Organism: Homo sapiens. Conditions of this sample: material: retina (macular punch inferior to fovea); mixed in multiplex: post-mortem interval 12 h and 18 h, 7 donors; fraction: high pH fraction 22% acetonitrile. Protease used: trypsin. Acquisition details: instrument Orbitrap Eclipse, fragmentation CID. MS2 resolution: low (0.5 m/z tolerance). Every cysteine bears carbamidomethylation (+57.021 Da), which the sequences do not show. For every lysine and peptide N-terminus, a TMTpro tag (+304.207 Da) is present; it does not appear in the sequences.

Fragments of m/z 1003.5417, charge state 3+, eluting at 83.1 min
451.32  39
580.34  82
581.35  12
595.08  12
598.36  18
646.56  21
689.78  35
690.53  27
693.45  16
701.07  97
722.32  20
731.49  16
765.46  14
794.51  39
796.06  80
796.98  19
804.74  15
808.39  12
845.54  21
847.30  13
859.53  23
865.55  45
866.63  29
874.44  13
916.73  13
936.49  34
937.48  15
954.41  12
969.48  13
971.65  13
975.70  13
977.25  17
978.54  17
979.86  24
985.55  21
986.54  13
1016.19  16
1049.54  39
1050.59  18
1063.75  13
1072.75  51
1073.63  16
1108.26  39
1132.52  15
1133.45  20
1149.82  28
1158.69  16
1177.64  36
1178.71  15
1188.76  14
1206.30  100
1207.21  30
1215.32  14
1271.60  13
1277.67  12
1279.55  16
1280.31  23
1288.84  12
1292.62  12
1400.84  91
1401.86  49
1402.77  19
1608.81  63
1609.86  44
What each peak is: {"y1": 451.32, "y2": 580.34, "y3": 693.45, "y4": 794.51, "y5": 865.55, "y6": 978.54, "y8": 1188.76, "y8^2+": 595.08, "y10": 1400.84, "y10^2+": 701.07, "y11^2+": 765.46, "y13^2+": 859.53, "y14^2+": 916.73, "b4": 808.39, "b5": 936.49, "b6": 1049.54, "b7": 1177.64, "b11": 1608.81, "b15^2+": 1016.19, "b16^2+": 1072.75, "b17^2+": 1108.26, "b18^2+": 1158.69, "b19^2+": 1215.32, "b20^2+": 1279.55, "y15-18^2+": 971.65, "b10-18^2+": 731.49, "b11-18^2+": 796.06, "b16-18^2+": 1063.75, "b19-18^2+": 1206.30, "y2 isotope": 581.35, "y5 isotope": 866.63, "b5 isotope": 937.48, "b6 isotope": 1050.59, "b7 isotope": 1178.71, "y10 isotope": 1401.86, "b11 isotope": 1609.86}
Candidate: DQM[Oxidation]LQIQNSTEPDPLLATLEK
Certainty: firm, 99%
Close rivals: none found
PTMs: oxidation on M3
Formula: C118[13C]14H220N28[15N]4O44S
Calculated mass: 3007.6033 Da
Precursor error: -0.0 ppm
Matched intensity: 71%
Cleavages seen: 14 of 20
Protein's organism: Homo sapiens
Precursor neutral mass: 3007.603 Da
Stretches of unproven order: D1-L4, S9-T10, P12-D13, P14-L15